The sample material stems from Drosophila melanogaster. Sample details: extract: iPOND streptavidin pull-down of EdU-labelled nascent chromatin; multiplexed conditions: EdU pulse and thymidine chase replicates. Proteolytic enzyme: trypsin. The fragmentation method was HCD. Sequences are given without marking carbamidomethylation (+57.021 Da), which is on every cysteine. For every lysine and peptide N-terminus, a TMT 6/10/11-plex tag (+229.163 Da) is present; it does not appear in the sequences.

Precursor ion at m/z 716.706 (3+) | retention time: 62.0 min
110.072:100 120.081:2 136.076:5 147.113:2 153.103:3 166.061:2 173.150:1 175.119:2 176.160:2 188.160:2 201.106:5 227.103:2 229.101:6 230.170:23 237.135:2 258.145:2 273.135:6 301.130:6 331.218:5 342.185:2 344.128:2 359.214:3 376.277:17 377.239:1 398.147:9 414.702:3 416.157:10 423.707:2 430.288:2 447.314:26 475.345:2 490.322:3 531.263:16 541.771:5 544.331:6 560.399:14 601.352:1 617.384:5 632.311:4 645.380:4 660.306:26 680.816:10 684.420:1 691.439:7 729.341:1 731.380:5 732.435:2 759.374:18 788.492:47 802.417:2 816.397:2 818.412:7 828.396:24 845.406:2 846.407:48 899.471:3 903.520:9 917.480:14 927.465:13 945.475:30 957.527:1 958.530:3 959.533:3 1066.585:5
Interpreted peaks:
376.277 y1
447.314 y2
560.399 y3
691.439 y4
788.492 y5
903.520 y6
1066.585 y7
359.214 b1
531.263 b3
660.306 b4
759.374 b5
846.407 b6
945.475 b7
541.771 b8^2
680.816 b10^2
729.341 b11^2
430.288 y2-NH3
828.396 b6-H2O
927.465 b7-H2O
331.218 a1
632.311 a4
731.380 a5
818.412 a6
917.480 a7
201.106 int(PM-CO)
229.101 int(PM)
237.135 int(VH)
273.135 int(HY-CO)
301.130 int(HY)
342.185 int(PMI)
344.128 int(DPM)
416.157 int(HYD)
110.072 immonium H
136.076 immonium Y
230.170 whole tag
Peptide: EGDEVSVHYDPMIAK - very strong, 99%
Modifications: only the fixed ones
Elemental formula: C89[13C]8H152N20[15N]2O30S
Monoisotopic mass: 2147.0975 Da
Bonds covered: 13 of 14
Protein match: GM14617p (Mccc1, Q9V9T5)
Position in protein: 401-415
Measured neutral mass: 2147.096 Da
Order taken from the database: G2-D3